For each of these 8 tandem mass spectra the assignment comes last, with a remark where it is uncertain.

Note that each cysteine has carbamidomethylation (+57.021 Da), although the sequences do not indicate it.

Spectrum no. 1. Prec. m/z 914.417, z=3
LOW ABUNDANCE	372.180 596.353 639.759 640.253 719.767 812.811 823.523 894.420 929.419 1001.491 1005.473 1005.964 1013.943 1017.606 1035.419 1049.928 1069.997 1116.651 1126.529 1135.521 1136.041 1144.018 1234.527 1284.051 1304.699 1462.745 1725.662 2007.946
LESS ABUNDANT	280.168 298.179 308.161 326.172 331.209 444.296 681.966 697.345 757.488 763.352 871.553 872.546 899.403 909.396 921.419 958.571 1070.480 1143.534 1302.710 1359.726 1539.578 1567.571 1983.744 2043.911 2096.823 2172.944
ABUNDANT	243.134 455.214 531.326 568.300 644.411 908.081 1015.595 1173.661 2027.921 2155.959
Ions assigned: no ion series assigned
Likeliest peptide: unidentified

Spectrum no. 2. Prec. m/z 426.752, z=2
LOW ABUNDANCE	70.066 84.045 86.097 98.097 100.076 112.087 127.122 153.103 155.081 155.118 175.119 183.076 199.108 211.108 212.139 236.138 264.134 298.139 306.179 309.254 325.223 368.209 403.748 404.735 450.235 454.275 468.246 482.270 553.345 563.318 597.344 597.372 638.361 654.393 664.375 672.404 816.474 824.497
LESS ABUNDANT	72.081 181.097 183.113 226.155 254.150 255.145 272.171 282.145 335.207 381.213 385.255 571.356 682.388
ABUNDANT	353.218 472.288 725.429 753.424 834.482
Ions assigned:
Imm-P	70.066
Imm-V	72.081
Imm-L/I	86.097
Imm-R-NH3	112.087
y1	175.119
y2-NH3	255.145
y2	272.171
y3	385.255
RDPL internal	482.270
Likeliest peptide: VRDPLPR (confidence 70%)

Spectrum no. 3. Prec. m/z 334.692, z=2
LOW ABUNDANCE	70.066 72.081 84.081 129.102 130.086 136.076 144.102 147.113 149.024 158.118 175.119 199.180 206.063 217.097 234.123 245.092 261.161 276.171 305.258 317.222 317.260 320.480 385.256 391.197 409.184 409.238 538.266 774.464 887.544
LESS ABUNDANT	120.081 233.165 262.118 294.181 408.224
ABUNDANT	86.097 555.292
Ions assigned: no ion series assigned
Likeliest peptide: not identified

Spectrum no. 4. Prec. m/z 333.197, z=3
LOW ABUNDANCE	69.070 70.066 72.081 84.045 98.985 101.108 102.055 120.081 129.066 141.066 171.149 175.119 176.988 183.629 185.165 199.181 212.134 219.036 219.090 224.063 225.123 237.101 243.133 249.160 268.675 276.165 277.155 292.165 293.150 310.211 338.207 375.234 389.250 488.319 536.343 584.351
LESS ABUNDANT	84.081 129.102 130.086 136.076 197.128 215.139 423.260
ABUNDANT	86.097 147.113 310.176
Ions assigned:
Imm-K-NH3	84.081
Imm-L/I	86.097
Imm-K	101.108
y1-H2O	129.102
y1-NH3	130.086
Imm-Y	136.076
y1	147.113
y3^2+	212.134
YI-CO internal	249.160
y4^2+	268.675
YI internal	277.155
y2-H2O	292.165
y2-NH3	293.150
y2	310.176
y3	423.260
y4	536.343
Likeliest peptide: LANYIIYK (confidence 40%); KSVM(ox)LLYK (confidence 25%)

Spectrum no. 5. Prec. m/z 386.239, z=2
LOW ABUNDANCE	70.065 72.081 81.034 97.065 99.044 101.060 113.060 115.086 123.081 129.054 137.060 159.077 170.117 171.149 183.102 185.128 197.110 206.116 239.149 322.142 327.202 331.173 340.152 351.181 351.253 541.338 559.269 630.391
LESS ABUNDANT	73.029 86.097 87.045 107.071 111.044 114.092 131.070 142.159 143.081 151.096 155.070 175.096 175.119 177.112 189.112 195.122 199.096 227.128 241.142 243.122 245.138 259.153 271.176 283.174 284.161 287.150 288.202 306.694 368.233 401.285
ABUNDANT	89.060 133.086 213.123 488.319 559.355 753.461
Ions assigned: no ion series assigned
Likeliest peptide: no reliable match

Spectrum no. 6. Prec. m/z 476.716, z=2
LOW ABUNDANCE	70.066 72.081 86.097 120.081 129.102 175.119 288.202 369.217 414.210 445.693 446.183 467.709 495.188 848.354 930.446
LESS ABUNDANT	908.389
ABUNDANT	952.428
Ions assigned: no ion series assigned
Likeliest peptide: unknown

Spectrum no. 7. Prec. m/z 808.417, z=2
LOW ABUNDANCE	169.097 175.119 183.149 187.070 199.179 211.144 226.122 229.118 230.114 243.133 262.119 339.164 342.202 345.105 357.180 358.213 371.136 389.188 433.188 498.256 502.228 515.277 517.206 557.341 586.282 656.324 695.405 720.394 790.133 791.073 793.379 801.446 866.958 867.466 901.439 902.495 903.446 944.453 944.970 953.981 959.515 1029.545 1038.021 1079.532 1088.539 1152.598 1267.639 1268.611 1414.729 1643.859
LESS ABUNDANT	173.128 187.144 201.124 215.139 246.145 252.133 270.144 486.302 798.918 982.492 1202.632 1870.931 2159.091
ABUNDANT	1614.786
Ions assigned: no ion series assigned
Likeliest peptide: no peptide assigned

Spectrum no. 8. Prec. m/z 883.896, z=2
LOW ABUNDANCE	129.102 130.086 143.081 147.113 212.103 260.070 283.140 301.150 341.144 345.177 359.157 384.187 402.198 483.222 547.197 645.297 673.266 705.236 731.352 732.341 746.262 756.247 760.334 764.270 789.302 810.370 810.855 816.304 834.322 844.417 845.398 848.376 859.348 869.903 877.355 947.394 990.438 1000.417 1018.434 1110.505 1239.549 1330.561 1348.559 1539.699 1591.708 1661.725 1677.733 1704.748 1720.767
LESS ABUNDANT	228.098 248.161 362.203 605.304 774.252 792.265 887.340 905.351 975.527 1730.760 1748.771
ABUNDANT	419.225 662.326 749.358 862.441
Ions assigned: no ion series assigned
Likeliest peptide: no reliable match

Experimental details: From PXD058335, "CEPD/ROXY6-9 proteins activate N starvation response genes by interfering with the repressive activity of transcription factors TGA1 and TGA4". The sample material stems from Arabidopsis thaliana. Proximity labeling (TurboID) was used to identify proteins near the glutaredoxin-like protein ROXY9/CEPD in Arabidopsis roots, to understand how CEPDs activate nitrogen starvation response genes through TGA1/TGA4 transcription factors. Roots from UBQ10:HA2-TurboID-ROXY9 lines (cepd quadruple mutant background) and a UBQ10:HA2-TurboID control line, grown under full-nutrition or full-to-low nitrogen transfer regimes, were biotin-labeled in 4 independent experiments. The proteins were cleaved with trypsin. Data were collected on Q Exactive HF. Where isotope peaks gave a fragment's charge, it was converted to its singly charged m/z.